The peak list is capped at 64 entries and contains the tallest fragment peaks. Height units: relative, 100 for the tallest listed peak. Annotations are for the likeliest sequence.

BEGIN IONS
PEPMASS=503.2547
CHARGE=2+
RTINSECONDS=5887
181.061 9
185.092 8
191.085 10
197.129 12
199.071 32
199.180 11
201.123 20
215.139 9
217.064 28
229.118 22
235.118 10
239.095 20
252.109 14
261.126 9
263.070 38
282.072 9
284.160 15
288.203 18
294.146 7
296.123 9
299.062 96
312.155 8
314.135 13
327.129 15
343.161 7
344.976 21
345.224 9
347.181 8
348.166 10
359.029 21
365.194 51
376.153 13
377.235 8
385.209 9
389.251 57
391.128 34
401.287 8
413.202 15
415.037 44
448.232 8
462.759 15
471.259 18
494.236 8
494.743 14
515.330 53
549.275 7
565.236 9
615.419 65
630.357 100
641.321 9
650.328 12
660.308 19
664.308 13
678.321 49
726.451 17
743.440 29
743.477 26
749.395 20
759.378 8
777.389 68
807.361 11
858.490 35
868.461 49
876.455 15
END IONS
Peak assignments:
b2-CH4SO: 199.071
b2: 263.070
y2: 288.203
b3-CH4SO: 312.155
b3: 376.153
y3: 401.287
p-CH4SO++: 471.259
p-NH3++: 494.743
y4: 515.330
y5: 630.357
y6: 743.440
Ranked matches:
* M[Oxidation]DIDNLLR: 0.99
Mods: oxidation on M1; Precursor error: -1.2 ppm; Intensity explained: 23%; Backbone bonds with an ion: 5 of 7; From protein: PAS domain-containing protein (CT2071, Q8KAT4); Neutral mass: 1004.495 Da; Order taken from the database: M1-D2, L7-R8
Likely interfering peptide: M[Oxidation]DQLITLR [z=2] - y3 389.251, b3 391.128, y5 615.419, y6 743.477

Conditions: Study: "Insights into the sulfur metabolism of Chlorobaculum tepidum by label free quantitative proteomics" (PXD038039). Sample organism: Chlorobaculum tepidum TLS. Conditions of this sample: material: whole cell lysate; time: 20 hours post incubation. Proteins were cut into peptides with trypsin. The technique used to fragment the peptides was HCD.